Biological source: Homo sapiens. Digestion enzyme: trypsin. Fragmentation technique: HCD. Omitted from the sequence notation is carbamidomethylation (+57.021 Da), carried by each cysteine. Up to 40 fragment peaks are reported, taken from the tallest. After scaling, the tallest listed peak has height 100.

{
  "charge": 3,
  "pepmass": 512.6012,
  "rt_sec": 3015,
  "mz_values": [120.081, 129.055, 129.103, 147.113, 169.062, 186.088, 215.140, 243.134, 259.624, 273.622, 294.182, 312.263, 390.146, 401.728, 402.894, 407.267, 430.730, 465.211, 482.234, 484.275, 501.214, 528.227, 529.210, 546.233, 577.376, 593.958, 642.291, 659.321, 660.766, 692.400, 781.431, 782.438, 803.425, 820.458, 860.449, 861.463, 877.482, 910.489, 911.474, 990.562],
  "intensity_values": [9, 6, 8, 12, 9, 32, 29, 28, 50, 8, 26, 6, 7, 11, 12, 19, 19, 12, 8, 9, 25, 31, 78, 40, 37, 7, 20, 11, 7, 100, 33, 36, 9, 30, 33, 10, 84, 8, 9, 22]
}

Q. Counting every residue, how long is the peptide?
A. 15 amino acid residues.

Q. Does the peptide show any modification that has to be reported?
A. Yes, it bears oxidation on M4.

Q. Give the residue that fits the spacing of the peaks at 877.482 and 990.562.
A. The residue mass of leucine or isoleucine (L/I) is 113.084, which matches the gap of 113.080.

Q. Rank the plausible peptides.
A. ANGM(ox)GVIGQDGLLFK
P(correct): 99%
Lower-ranked matches: n/a

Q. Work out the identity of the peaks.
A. 120.081 (imm F); 129.103 (y1-H2O); 147.113 (y1); 169.062 (b2-NH3); 186.088 (b2); 294.182 (y2); 390.146 (b4); 401.728 (y7-H2O++); 407.267 (y3); 430.730 (y8-NH3++); 482.234 (b6-CH4SO); 528.227 (b6-H2O); 529.210 (b6-NH3); 546.233 (b6); 577.376 (y5); 642.291 (b7-NH3); 659.321 (b7); 692.400 (y6); 803.425 (y7-NH3); 820.458 (y7); 860.449 (y8-NH3); 877.482 (y8); 990.562 (y9)

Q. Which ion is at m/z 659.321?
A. The ion b7 accounts for m/z 659.321: the first 7 residues (ANGMGVI), charge 1+.

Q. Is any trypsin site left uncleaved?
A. None were missed.

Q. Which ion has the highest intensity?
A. m/z 692.400 = y6; the last 6 residues (DGLLFK), charge 1+.

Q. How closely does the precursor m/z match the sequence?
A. The calculated m/z equals 512.6011; accordingly, the error equals +0.3 ppm.